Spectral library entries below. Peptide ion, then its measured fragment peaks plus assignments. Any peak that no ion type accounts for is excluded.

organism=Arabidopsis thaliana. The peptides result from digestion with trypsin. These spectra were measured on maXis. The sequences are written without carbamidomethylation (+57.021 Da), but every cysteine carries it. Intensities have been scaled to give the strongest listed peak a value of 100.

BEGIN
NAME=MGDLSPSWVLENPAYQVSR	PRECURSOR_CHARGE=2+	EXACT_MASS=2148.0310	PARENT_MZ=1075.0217
361.220, 13 y3
489.274, 23 y4
504.214, 67 b5
712.365, 13 internal PSWVLE
820.428, 100 y7
866.934, 29 y15^2
934.473, 73 y8
973.445, 28 b9
1176.600, 33 y10
1215.583, 16 b11
1275.684, 21 y11
1645.842, 78 y14
1732.862, 16 y15
1887.902, 15 b17
END
Confidence in the match: 0.99

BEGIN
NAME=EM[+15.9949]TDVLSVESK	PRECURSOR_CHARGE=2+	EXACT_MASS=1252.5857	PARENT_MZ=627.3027
234.145, 20 y2
259.075, 29 b2-H2O
345.175, 19 y3-H2O
363.184, 19 y3
475.146, 29 b4-H2O
549.286, 55 y5
662.372, 100 y6
761.444, 28 y7
876.468, 27 y8
977.515, 22 y9
END
Confidence in the match: 0.99

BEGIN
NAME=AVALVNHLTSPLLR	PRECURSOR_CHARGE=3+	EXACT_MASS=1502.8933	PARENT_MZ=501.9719
351.176, 30 internal VNH
352.197, 11 internal HLT
365.192, 10 internal NHL
464.259, 12 internal LVNH
468.782, 16 y8^2
481.313, 10 y4-NH3
498.342, 20 y4
517.292, 9 y9-NH3^2
575.337, 5 y10^2
585.367, 18 y5
658.390, 9 y12-H2O^2
667.400, 26 y12^2
686.419, 100 y6
799.502, 89 y7
936.557, 39 y8
1050.611, 11 y9
1051.612, 12 y9 isotope
1149.670, 6 y10
END
Confidence in the match: 0.99